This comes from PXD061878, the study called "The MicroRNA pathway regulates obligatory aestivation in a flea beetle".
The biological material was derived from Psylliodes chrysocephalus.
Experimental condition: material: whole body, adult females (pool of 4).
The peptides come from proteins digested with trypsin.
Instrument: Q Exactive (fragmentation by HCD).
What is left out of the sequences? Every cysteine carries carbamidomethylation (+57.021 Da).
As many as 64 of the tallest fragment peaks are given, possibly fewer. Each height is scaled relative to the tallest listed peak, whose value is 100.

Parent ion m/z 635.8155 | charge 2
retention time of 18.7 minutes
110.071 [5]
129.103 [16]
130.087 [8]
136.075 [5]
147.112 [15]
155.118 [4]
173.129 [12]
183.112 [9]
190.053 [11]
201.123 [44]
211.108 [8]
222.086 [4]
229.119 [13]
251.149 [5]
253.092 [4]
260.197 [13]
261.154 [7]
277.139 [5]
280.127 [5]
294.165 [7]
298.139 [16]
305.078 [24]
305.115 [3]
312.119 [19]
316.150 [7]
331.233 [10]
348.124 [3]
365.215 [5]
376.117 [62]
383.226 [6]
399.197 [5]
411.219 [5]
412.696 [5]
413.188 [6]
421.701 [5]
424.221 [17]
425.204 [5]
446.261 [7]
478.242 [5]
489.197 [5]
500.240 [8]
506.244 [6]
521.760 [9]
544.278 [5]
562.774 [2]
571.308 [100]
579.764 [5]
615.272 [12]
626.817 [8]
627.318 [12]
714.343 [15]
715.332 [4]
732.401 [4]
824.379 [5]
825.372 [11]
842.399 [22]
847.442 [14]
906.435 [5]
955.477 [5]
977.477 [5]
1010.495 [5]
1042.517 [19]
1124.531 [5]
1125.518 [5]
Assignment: EVSIQVDTHDK, probability 99%
Calculated mass: 1269.6201 Da
Share of listed intensity explained: 42%
Backbone bonds with an ion: 8 of 10
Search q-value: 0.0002
Measured neutral mass: 1269.616 Da
Residues whose order the peaks leave open: E1-V2, H9-D10
Fragment matches:
a2 201.123
y7 842.399
y9 1042.517
y1-18 129.103
b3-18 298.139
y1 147.112
y6 714.343
b2 229.119
y5 615.272
prec-18(2+) iso1 627.318
y7-17 825.372
y9(2+) 521.760
y4 500.240
prec-18(2+) 626.817
b2-18 211.108
y1-17 130.087
b3 316.150
y7-17(2+) 413.188
y7-18 824.379
y8 955.477
b4-18 411.219
y7(2+) 421.701
y3 399.197
y7-18(2+) 412.696
y8(2+) 478.242
b10 1124.531
immonium H 110.071
b10(2+) 562.774